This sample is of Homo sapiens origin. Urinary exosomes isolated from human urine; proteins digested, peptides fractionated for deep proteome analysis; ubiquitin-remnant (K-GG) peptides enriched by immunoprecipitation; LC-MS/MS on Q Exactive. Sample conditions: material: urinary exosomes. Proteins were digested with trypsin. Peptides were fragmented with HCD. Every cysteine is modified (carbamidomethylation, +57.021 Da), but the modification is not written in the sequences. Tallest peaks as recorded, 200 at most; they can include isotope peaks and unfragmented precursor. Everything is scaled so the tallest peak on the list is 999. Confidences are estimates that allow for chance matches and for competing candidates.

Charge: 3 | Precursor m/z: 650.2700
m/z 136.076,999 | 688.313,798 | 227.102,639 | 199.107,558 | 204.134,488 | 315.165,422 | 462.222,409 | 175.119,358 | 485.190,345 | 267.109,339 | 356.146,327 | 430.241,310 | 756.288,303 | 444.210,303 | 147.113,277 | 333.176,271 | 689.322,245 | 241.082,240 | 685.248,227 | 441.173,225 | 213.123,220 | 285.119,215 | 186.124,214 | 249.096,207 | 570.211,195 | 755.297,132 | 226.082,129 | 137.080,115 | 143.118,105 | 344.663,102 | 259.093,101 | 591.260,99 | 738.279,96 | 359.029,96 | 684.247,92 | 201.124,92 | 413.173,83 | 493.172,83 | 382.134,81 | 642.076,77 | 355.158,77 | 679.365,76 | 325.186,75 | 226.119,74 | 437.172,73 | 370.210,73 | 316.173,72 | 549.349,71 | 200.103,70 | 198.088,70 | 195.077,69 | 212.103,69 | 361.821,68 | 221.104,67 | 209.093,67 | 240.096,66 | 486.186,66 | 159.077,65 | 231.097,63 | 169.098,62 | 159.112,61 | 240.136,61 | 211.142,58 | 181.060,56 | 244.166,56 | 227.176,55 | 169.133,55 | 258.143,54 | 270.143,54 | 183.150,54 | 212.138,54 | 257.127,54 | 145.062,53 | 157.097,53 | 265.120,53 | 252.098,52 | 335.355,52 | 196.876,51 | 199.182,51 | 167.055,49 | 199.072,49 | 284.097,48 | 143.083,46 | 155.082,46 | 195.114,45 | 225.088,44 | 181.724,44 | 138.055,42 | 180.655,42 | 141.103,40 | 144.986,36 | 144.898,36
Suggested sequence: SSEHEN[+0.9840]AYENVPEEEGK
P(correct): 0.60
Not ruled out: SSEHENAYEN[+0.9840]VPEEEGK 0.35
Protein's organism: Homo sapiens
Neutral mass: 1947.788 Da
Peak annotations, taking the likeliest candidate: 136.076 = imm. Y, 137.080 = imm. Y 13C, 147.113 = y_1, 186.124 = y_2-H2O, 204.134 = y_2, 315.165 = y_3-H2O, 333.176 = y_3, 344.663 = y_6²⁺, 356.146 = internal PEE, 382.134 = internal HEN[+0.9840], 441.173 = b_4, 444.210 = y_4-H2O, 462.222 = y_4, 485.190 = internal PEEE, 570.211 = b_5, 591.260 = y_5, 685.248 = b_6, 688.313 = y_6, 689.322 = y_6 13C, 738.279 = b_7-H2O, 756.288 = b_7